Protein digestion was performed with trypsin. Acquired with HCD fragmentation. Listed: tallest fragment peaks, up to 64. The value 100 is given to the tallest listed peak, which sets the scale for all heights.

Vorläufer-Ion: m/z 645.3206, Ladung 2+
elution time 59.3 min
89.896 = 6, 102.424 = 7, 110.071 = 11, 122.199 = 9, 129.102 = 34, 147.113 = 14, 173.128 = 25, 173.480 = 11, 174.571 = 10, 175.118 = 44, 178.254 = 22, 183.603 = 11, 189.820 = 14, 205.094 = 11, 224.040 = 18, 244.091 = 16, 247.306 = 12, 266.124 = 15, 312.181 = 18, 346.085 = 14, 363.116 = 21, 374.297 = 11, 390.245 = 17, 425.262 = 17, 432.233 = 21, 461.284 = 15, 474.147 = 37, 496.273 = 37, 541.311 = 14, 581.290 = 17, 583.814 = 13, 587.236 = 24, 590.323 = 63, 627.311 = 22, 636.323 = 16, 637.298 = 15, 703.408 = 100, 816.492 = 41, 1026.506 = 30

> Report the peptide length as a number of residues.
11 amino acid residues.

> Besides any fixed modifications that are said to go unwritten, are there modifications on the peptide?
Nope.

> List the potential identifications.
DDDQLIEASKR 0.99

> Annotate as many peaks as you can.
703.41,y6
590.32,y5
175.12,y1
816.49,y7
474.15,b4
587.24,b5
390.25,y3
244.09,int(DQ)
461.28,y4
346.09,b3

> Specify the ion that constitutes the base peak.
The peak at m/z 703.408 belongs to y6, i.e. the last 6 residues (IEASKR), charge 1+.

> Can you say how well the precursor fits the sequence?
Error +0.6 ppm vs. calculated m/z 645.3202.

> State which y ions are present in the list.
y1, y3, y4, y5, y6 and y7.